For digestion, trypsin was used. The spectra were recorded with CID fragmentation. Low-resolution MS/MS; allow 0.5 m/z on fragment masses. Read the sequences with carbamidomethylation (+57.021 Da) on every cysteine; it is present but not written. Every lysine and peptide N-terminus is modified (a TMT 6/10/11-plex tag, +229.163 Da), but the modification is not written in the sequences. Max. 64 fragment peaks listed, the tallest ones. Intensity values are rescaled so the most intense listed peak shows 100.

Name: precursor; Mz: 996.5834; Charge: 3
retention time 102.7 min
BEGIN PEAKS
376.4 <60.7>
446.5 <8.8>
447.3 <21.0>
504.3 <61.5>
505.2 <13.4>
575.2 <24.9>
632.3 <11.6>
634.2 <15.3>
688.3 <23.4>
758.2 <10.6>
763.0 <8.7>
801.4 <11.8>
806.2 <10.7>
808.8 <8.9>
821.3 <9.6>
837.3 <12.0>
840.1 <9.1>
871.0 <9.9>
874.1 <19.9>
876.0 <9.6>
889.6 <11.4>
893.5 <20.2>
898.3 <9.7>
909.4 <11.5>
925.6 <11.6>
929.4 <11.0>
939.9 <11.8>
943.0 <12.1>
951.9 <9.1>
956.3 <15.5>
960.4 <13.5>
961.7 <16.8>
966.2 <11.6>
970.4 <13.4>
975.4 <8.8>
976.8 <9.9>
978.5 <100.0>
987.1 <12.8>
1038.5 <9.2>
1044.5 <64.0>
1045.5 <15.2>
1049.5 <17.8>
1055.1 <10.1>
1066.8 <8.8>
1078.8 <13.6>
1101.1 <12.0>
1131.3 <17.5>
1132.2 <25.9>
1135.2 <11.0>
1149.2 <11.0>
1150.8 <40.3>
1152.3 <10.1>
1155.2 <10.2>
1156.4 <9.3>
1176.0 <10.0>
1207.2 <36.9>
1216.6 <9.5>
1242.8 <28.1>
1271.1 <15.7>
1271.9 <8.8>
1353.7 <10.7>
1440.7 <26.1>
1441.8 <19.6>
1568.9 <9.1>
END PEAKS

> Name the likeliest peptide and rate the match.
GTLMELGISPIVTSGLIM(ox)QLLAGAK
ID confidence: 0.99

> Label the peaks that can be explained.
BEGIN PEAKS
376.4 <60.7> [y1]
446.5 <8.8> [?]
447.3 <21.0> [y2]
504.3 <61.5> [y3]
505.2 <13.4> [y3 isotope]
575.2 <24.9> [y4]
632.3 <11.6> [b4]
634.2 <15.3> [?]
688.3 <23.4> [y5]
758.2 <10.6> [?]
763.0 <8.7> [?]
801.4 <11.8> [y6]
806.2 <10.7> [?]
808.8 <8.9> [?]
821.3 <9.6> [?]
837.3 <12.0> [?]
840.1 <9.1> [?]
871.0 <9.9> [?]
874.1 <19.9> [?]
876.0 <9.6> [?]
889.6 <11.4> [?]
893.5 <20.2> [?]
898.3 <9.7> [?]
909.4 <11.5> [?]
925.6 <11.6> [?]
929.4 <11.0> [y7]
939.9 <11.8> [?]
943.0 <12.1> [?]
951.9 <9.1> [?]
956.3 <15.5> [b17(2+)]
960.4 <13.5> [?]
961.7 <16.8> [?]
966.2 <11.6> [?]
970.4 <13.4> [?]
975.4 <8.8> [?]
976.8 <9.9> [?]
978.5 <100.0> [?]
987.1 <12.8> [?]
1038.5 <9.2> [?]
1044.5 <64.0> [b8]
1045.5 <15.2> [b8 isotope]
1049.5 <17.8> [?]
1055.1 <10.1> [?]
1066.8 <8.8> [?]
1078.8 <13.6> [?]
1101.1 <12.0> [?]
1131.3 <17.5> [b9]
1132.2 <25.9> [?]
1135.2 <11.0> [?]
1149.2 <11.0> [?]
1150.8 <40.3> [b20(2+)]
1152.3 <10.1> [?]
1155.2 <10.2> [?]
1156.4 <9.3> [?]
1176.0 <10.0> [?]
1207.2 <36.9> [b21(2+)]
1216.6 <9.5> [?]
1242.8 <28.1> [b22(2+)]
1271.1 <15.7> [b23(2+)]
1271.9 <8.8> [?]
1353.7 <10.7> [?]
1440.7 <26.1> [b12]
1441.8 <19.6> [b12 isotope]
1568.9 <9.1> [?]
END PEAKS

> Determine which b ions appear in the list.
b4, b8, b9, b12, b17, b20, b21, b22 and b23.

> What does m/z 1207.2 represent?
m/z 1207.2 is assigned as b21(2+), that is, the first 21 residues (GTLMELGISPIVTSGLIMQLL), charge 2+.

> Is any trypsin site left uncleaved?
Count: 0.

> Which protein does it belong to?
Protein transport protein Sec61 subunit alpha isoform 2 (SEC61A2, Q9H9S3), residues 74 to 98 (not unique: other genes encoding it, 1).